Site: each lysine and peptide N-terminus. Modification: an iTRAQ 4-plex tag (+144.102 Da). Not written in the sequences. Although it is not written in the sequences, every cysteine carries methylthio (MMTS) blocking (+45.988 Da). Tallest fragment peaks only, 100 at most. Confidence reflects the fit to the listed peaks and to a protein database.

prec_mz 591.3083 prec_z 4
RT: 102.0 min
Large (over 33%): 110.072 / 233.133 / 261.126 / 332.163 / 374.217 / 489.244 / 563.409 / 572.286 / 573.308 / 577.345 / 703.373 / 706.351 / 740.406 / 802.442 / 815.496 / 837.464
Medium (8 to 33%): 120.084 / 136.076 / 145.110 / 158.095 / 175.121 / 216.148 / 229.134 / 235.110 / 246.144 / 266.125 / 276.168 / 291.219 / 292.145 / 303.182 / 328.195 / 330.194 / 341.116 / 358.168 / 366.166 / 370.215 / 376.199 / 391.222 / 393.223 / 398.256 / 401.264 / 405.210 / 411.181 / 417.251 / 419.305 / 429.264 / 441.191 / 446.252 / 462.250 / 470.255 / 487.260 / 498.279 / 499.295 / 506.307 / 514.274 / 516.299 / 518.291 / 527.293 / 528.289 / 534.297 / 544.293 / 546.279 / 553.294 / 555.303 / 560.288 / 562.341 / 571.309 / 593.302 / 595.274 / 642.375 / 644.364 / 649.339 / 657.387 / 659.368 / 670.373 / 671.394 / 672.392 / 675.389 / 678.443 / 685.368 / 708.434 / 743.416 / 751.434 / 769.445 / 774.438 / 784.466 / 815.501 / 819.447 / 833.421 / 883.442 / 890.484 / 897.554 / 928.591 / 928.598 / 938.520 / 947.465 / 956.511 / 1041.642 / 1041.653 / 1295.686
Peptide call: ASADTLVHQYGHTPYAIFAR - very high
PTMs: only the fixed ones | Mass error: +2.3 ppm | Matched intensity: 45% | Cleavages seen: 15 of 19 | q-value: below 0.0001 | Protein: Ancillary SecYEG translocon subunit (DN052_16090, A0A2W1KBH7) | Location: 66-85 | Observed mass: 2361.204 Da | Order not shown by the fragments: T5-L6, Q9-H12
Assignments: imm. H at 110.072 | imm. F at 120.084 | imm. Y at 136.076 | whole tag at 145.110 | y1-NH3 at 158.095 | y1 at 175.121 | b1 at 216.148 | y2-NH3 at 229.134 | internal YA at 235.110 | internal HQ at 266.125 | b2 at 303.182 | internal PYA at 332.163 | b3 at 374.217 | y3-NH3 at 376.199 | y3 at 393.223 | b8++ at 470.255 | b4 at 489.244 | y4 at 506.307 | b5-H2O at 572.286 | y5 at 577.345 | b6-H2O at 685.368 | b6 at 703.373 | b18+++ at 706.351 | y6 at 740.406 | b7 at 802.442 | y7 at 837.464 | y8 at 938.520

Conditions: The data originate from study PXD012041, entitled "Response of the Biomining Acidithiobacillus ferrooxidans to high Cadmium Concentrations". The sample comes from Acidithiobacillus ferrooxidans ATCC 53993. The sample: strain: ATCC 53993; material: cells; itraq mix: control (114), adapted to 100 mM CdSO4 (115), 60 min shock in 75 mM CdSO4 (116). Digested with trypsin. The mass spectrometer was TripleTOF 5600.